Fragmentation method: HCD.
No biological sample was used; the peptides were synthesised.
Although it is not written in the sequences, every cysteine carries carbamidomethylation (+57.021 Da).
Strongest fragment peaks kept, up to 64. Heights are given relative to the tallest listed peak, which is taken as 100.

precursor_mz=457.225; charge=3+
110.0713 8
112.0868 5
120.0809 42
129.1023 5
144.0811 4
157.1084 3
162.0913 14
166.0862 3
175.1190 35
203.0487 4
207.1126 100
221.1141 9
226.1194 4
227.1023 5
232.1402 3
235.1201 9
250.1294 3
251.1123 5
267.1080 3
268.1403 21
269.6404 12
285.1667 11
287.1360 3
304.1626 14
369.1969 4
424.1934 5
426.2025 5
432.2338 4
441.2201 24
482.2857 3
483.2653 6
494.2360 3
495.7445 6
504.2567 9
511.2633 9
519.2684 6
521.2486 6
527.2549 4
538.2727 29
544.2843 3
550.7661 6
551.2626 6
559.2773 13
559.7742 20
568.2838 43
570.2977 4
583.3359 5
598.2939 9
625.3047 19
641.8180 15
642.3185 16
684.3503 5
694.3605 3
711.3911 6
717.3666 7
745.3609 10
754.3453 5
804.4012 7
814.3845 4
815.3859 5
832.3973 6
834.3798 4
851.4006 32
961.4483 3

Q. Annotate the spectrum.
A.
* 175.1190 = y1
* 304.1626 = y2
* 441.2201 = y3
* 221.1141 = y3(2+)
* 538.2727 = y4
* 269.6404 = y4(2+)
* 625.3047 = y5
* 754.3453 = y6
* 851.4006 = y7
* 426.2025 = y7(2+)
* 504.2567 = y8(2+)
* 568.2838 = y9(2+)
* 641.8180 = y10(2+)
* 519.2684 = b4
* 745.3609 = b6
* 832.3973 = b7
* 157.1084 = y1-H2O
* 287.1360 = y2-NH3
* 424.1934 = y3-NH3
* 521.2486 = y4-NH3
* 834.3798 = y7-NH3
* 495.7445 = y8-NH3(2+)
* 559.2773 = y9-H2O(2+)
* 559.7742 = y9-NH3(2+)
* 814.3845 = b7-H2O
* 207.1126 = a2
* 717.3666 = a6
* 804.4012 = a7
* 227.1023 = PE internal
* 235.1201 = PH internal
* 267.1080 = HE internal
* 285.1667 = QR internal
* 432.2338 = FQR internal
* 511.2633 = QRPE internal
* 110.0713 = immonium H
* 112.0868 = immonium R-NH3
* 120.0809 = immonium F
* 642.3185 = y10(2+) 13C

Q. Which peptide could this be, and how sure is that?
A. SFQRPESPHER
Chance of being right: 99%

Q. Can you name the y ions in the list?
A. y1, y2, y3, y4, y5, y6, y7, y8, y9 and y10.